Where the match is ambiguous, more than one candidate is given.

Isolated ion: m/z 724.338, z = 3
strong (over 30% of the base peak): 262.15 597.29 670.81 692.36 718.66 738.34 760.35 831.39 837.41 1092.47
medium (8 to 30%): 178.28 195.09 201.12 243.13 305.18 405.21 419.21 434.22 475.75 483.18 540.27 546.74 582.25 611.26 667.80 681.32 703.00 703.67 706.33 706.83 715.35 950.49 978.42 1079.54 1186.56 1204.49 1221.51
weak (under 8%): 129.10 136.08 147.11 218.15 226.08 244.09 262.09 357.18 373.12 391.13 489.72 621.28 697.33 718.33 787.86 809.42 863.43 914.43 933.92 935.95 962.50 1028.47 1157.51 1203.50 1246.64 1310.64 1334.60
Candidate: TDHEVVGVIENM(+15.99)AYYESAK
Match probability: 0.99
Theoretical neutral mass: 2169.9889 Da
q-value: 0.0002
Residues whose order the peaks leave open: T1-E4
Marked peaks: 129.10 y1-H2O; 136.08 imm(Y); 147.11 y1; 201.12 y2-NH3; 218.15 y2; 226.08 internal EN-H2O; 243.13 internal IE; 244.09 internal EN; 262.09 internal NM(+15.99); 305.18 y3; 357.18 internal IEN; 373.12 internal ENM(+15.99)-H2O; 391.13 internal ENM(+15.99); 419.21 b8++; 434.22 y4; 475.75 b9++; 483.18 b4; 489.72 y8++; 540.27 b10++; 546.74 y9++; 582.25 b5; 597.29 y5; 611.26 y10++; 667.80 y11++; 670.81 b12++; 681.32 b6; 697.33 b13-H2O++; 703.00 parent-CH4SO+++; 706.33 b13++; 706.83 b13++ iso1; 718.33 parent-H2O+++; 718.66 parent-NH3+++; 738.34 b7; 760.35 y6; 787.86 b14++; 809.42 a8; 831.39 y7; 837.41 b8; 914.43 y8-CH4SO; 933.92 b16++; 950.49 b9; 978.42 y8; 1028.47 y9-CH4SO; 1079.54 b10; 1092.47 y9; 1157.51 y10-CH4SO; 1203.50 y10-H2O; 1204.49 y10-NH3; 1221.51 y10; 1334.60 y11

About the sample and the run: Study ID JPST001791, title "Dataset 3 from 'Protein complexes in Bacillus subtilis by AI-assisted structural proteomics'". The biological source of the sample is Bacillus subtilis subsp. subtilis str. 168. Sample details: strain: 168; material: cells, soluble proteome; treatment: in-cell crosslinking with DSSO; extract: crosslinked peptides enriched by cation exchange and size exclusion chromatography. Proteolytic enzyme: trypsin. Instrument | Orbitrap Fusion Lumos.